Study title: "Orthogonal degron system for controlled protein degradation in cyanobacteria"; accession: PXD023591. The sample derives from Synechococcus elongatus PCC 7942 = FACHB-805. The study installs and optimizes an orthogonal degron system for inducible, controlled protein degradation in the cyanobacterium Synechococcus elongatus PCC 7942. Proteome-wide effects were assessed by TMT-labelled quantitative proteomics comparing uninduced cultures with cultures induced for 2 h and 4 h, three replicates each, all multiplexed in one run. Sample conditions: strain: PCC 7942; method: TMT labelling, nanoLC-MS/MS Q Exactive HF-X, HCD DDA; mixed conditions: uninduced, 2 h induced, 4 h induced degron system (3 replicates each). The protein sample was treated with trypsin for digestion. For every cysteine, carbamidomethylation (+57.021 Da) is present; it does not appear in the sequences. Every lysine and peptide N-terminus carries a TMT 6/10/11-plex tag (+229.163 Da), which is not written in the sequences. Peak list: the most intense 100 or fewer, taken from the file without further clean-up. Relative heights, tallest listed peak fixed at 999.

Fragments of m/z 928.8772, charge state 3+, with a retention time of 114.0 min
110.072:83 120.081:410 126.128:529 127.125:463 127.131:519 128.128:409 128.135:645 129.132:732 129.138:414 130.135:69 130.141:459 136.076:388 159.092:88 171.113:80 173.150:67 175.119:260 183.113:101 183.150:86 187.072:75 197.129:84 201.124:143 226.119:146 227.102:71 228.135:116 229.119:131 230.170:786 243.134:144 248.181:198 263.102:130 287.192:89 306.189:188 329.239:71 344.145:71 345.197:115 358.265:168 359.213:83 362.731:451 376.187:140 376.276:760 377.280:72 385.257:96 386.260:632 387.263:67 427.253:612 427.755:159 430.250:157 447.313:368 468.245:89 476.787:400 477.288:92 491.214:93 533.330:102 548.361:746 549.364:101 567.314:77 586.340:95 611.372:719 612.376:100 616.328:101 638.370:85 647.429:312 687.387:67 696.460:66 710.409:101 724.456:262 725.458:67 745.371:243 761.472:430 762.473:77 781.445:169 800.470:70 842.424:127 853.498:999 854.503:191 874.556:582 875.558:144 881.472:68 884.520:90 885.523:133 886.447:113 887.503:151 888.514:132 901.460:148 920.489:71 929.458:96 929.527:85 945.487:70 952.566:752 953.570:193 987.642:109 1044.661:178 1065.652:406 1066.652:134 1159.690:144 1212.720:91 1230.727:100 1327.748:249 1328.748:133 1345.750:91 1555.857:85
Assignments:
imm(F): 120.081
tag reporter: 126.128
tag reporter: 127.125
tag reporter: 127.131
tag reporter: 128.128
tag reporter: 128.135
tag reporter: 129.132
tag reporter: 129.138
tag reporter: 130.135
tag reporter: 130.141
int GI: 171.113
int VT-H2O: 183.113
int DA: 187.072
int VP: 197.129
int VT: 201.124
int PQ: 226.119
int LN: 228.135
int EV: 229.119
cleaved tag: 230.170
int IE: 243.134
int FD: 263.102
b1+: 287.192
int DID: 344.145
a2+: 358.265
int IFD: 376.187
y1+: 376.276
y1+ 13C: 377.280
b2+: 386.260
b2+ 13C: 387.263
y2+: 447.313
int PQIE: 468.245
int FDID: 491.214
y3+: 548.361
y3+ 13C: 549.364
int PQIEV: 567.314
b4+: 611.372
b4+ 13C: 612.376
y4+: 647.429
a5+: 696.460
b5+: 724.456
b5+ 13C: 725.458
y5+: 761.472
y5+ 13C: 762.473
b6+: 853.498
b6+ 13C: 854.503
y6+: 874.556
y6+ 13C: 875.558
b7+: 952.566
b7+ 13C: 953.570
y7+: 987.642
y8+: 1044.661
b8+: 1065.652
b8+ 13C: 1066.652
b9+: 1212.720
b10+: 1327.748
b10+ 13C: 1328.748
b12+: 1555.857
Sequences that fit:
1) GVPQIEVIFDIDANGILNVTAK - 90%
Mods: only the fixed ones
Formula: C121[13C]8H212N28[15N]2O37
Theoretical neutral mass: 2783.5839 Da
Matched intensity: 72%